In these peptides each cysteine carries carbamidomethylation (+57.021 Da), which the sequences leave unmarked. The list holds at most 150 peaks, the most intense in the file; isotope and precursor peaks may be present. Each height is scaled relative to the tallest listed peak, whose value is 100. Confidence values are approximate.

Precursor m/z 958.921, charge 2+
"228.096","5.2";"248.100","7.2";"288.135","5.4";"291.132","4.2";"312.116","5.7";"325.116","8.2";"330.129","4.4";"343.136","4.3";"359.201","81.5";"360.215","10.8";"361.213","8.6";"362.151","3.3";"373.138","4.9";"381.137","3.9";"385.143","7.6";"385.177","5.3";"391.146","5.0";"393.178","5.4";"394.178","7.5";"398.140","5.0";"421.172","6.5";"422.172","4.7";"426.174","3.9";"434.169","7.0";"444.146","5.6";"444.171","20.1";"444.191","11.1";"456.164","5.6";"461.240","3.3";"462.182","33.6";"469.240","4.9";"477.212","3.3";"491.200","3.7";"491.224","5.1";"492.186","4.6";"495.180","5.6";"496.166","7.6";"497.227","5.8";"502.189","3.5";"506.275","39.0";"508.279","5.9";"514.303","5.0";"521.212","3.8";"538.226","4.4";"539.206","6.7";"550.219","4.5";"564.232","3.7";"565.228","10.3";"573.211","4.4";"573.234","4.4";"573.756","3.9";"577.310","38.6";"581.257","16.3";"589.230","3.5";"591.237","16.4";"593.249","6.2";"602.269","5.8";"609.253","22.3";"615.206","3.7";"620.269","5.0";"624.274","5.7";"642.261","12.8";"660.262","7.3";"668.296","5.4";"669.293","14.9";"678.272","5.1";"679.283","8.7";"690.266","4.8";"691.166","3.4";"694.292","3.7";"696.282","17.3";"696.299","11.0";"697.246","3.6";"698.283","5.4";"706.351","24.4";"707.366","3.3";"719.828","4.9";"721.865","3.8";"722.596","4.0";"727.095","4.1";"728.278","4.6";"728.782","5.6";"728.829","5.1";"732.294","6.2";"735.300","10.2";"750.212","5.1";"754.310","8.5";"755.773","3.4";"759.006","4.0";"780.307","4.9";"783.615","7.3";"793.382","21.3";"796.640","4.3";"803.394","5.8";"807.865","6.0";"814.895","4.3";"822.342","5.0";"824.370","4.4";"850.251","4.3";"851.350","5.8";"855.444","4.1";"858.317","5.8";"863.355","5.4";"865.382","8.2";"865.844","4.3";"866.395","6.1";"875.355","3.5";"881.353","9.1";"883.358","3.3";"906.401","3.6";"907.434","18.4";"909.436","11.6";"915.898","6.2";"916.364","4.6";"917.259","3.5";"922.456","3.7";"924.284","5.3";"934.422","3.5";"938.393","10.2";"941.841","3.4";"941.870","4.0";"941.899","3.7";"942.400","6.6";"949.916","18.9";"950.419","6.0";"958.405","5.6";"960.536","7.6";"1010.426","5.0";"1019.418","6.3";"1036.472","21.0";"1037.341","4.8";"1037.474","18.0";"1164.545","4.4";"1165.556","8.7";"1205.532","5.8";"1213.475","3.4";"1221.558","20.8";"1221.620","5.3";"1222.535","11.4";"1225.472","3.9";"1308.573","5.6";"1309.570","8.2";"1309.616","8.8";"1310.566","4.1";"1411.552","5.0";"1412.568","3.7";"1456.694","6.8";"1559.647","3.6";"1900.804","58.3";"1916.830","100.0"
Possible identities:
- STDSAFSGQENSEAFPSR - confident
PTMs: none | Backbone bonds with an ion: 12 of 17 | From protein: Uncharacterized protein C19G7.18c (SPBC19G7.18c, Q7Z995) | Protein positions: 203-220 | Order not fixed by the main ion series: S1-S4, P16-R18
Peak annotations: 359.20 is y3, 373.14 is b4-H2O, 391.15 is b4, 393.18 is int SAFS, 421.17 is int DSAF, 444.17 is b5-H2O, 462.18 is b5, 506.28 is y4, 573.76 is y10-H2O²⁺, 577.31 is y5, 581.26 is a6, 591.24 is b6-H2O, 602.27 is y11-H2O²⁺, 609.25 is b6, 678.27 is b7-H2O, 696.28 is b7, 706.35 is y6, 719.83 is y13-NH3²⁺, 735.30 is b8-H2O, 793.38 is y7, 863.36 is b9-H2O, 881.35 is b9, 906.40 is y17-H2O²⁺, 907.43 is y8, 949.92 is precursor-H2O²⁺, 950.42 is precursor-H2O²⁺ iso1, 1010.43 is b10, 1036.47 is y9, 1037.47 is y9 iso1, 1164.55 is y10, 1221.56 is y11, 1308.57 is y12, 1309.57 is y12 iso1, 1310.57 is y12 iso2, 1411.55 is b14, 1412.57 is b14 iso1, 1916.83 is precursor

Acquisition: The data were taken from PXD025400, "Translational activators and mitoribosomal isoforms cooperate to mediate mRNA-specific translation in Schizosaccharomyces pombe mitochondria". The sample comes from Schizosaccharomyces pombe 927. The sample: material: mitochondria; extract: anti-cMyc immunoprecipitate. The protein sample was treated with trypsin for digestion. Spectrometer: timsTOF Pro.